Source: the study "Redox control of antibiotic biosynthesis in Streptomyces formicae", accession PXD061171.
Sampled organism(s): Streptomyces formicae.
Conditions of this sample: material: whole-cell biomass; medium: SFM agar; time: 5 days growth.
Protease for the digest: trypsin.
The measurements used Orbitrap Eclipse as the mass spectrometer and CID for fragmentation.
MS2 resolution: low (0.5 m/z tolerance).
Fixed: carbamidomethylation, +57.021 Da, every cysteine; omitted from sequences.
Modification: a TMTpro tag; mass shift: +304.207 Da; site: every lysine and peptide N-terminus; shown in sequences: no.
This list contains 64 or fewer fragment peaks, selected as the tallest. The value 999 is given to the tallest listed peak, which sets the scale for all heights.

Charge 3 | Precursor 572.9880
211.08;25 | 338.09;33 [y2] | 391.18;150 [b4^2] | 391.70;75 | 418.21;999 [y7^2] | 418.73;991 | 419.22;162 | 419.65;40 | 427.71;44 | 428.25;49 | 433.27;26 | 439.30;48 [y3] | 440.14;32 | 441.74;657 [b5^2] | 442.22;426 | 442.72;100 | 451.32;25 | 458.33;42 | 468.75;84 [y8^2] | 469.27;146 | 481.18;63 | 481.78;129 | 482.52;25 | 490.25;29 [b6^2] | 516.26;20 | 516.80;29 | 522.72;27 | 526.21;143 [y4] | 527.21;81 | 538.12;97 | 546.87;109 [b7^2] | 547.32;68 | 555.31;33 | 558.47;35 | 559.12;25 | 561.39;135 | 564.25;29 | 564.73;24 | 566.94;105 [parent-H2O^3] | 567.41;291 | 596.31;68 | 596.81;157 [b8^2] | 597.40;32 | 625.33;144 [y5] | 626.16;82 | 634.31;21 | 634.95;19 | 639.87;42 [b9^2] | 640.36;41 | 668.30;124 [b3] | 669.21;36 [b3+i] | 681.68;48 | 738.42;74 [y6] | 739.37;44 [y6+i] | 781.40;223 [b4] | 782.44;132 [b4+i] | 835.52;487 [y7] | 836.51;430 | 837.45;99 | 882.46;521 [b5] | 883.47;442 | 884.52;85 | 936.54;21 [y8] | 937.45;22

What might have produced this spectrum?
{"YAELTPIVSTYR": "secure"}

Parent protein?
Peptide chain release factor 1 (prfA, A0A291QG51), residues 38 to 49.